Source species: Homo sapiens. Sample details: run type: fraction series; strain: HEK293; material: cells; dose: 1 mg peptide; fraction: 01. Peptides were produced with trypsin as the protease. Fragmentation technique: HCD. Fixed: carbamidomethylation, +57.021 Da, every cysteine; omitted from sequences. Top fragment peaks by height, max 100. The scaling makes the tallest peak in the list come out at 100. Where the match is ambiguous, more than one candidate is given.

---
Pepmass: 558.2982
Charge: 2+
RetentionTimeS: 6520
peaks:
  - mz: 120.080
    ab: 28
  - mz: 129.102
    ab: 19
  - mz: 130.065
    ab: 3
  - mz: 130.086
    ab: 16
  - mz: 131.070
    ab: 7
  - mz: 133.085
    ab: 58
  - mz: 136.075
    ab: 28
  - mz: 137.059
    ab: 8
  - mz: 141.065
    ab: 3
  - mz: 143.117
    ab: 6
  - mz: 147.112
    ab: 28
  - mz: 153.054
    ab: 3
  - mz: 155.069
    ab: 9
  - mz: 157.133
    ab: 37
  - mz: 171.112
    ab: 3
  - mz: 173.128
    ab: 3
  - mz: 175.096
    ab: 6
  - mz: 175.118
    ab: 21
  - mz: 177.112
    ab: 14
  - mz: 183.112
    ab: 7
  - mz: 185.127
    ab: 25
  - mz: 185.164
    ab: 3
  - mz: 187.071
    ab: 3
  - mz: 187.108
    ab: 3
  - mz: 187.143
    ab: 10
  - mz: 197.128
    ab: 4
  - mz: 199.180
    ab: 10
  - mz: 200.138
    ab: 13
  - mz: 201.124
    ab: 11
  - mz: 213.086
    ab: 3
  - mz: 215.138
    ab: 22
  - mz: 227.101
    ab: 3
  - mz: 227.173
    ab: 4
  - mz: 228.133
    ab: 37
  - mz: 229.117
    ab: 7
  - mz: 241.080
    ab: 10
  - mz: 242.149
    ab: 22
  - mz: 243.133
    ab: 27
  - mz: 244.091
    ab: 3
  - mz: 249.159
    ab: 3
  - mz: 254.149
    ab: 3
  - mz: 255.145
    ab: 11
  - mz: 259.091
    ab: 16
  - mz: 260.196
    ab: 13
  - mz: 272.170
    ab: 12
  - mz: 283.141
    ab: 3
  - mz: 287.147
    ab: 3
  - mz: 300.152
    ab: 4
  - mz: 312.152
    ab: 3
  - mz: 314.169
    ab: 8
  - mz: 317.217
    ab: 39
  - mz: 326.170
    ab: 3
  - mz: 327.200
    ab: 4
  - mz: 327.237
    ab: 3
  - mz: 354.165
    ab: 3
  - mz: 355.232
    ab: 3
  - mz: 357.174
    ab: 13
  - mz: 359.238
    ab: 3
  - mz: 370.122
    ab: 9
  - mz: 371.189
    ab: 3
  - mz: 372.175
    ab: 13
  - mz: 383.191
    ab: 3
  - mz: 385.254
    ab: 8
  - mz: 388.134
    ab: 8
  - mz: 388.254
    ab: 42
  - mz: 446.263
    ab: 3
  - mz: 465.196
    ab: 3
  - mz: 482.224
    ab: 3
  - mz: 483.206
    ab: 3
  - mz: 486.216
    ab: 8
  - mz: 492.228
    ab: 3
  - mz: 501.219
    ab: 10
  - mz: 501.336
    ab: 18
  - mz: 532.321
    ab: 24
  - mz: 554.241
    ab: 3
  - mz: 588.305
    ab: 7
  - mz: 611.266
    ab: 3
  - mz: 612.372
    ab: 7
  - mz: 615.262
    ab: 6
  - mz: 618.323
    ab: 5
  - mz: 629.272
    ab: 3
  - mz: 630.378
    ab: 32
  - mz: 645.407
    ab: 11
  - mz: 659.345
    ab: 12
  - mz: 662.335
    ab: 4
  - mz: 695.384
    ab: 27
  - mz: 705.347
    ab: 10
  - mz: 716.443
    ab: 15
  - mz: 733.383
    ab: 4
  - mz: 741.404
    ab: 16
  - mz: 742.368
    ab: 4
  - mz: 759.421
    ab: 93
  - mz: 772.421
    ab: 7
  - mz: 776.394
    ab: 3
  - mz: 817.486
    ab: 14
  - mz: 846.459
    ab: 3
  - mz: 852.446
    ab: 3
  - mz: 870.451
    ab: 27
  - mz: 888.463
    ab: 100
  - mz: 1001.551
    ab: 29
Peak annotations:
  129.102 y(1)-H2O
  130.086 y(1)-NH3
  143.117 internal GL-CO
  147.112 y(1)
  157.133 internal LA-CO
  171.112 internal GL
  185.127 internal LA
  200.138 a(2)
  215.138 internal LE-CO
  228.133 b(2)
  241.080 internal EE-H2O
  242.149 internal LAG
  243.133 internal LE
  259.091 internal EE
  260.196 y(2)
  314.169 internal ELA
  317.217 y(3)
  354.165 internal LEE-H2O
  355.232 internal LAGL
  357.174 b(3)
  370.122 internal EEE-H2O
  371.189 internal ELAG
  372.175 internal LEE
  388.134 internal EEE
  388.254 y(4)
  486.216 b(4)
  501.219 internal LEEE
  501.336 y(5)
  612.372 y(6)-H2O
  615.262 b(5)
  630.378 y(6)
  741.404 y(7)-H2O
  759.421 y(7)
  870.451 y(8)-H2O
  888.463 y(8)
  1001.551 y(9)
Hits:
1. [+43.0058]-ALEEELAGLK: confident, 99%
Modified residues: carbamylation on the N-terminus
Formula: C48H82N12O18
Calculated monoisotopic mass: 1114.5870 Da
Error: -4.6 ppm
Share of listed intensity explained: 61%
Bonds covered: 9 of 9
Protein's organism: Homo sapiens
Neutral mass: 1114.582 Da
Residues whose order the peaks leave open: none